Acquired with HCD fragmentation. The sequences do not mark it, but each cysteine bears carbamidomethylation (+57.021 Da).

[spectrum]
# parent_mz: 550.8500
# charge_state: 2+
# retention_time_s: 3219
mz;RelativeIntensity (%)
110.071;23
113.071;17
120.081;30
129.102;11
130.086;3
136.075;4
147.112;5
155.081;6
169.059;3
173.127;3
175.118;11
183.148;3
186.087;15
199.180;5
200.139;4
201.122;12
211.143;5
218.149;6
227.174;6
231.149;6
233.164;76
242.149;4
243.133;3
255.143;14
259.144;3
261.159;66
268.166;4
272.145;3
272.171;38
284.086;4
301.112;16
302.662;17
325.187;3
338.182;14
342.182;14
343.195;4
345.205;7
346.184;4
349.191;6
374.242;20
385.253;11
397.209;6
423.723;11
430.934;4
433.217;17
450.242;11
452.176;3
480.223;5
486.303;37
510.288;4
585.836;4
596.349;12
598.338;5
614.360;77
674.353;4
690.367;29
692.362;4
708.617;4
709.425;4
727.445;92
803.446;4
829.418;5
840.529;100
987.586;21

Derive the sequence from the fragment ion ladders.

The precursor ion (m/z 550.8500, charge 2+) has a neutral mass of 1099.685 Da.

y-ion series, C-terminus onward, starting at 19.018 (water plus a proton):
y1 175.118: +156.100 = R
y2 272.171: +97.053 = P
y3 385.253: +113.082 = L/I
y4 486.303: +101.050 = T
y5 614.360: +128.057 = Q
y6 727.445: +113.085 = L/I
y7 840.529: +113.084 = L/I
Between the last y ion and the whole peptide (MH+): 260.16 = a gap that may be F + L/I (this step gives no order)

Reading the b ions from the N-terminus, with a proton (1.007) as the start:
b2 261.159: +260.152 = a gap that may be F + L/I (this step gives no order)
b3 374.242: +113.083 = L/I

So far the sequence reads (260.152 Da)LLQTLPR, with masses in place of the unread parts. Mass does not tell L from I, so L stands for either.

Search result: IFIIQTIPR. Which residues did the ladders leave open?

260.152: IF, 260.152 by calculation
Its calculated mass is 1099.675 Da, and the precursor gives 1099.685.

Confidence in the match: highly likely, 90%
Explained peaks:
120.081 → immonium F
175.118 → y1
183.148 → internal IP-28
199.180 → internal II-28
211.143 → internal IP
227.174 → internal II
233.164 → a2
242.149 → internal IQ
255.143 → y2-17
261.159 → b2
272.171 → y2
325.187 → internal IQT-18
343.195 → internal IQT
374.242 → b3
385.253 → y3
486.303 → y4
596.349 → y5-18
614.360 → y5
727.445 → y6
840.529 → y7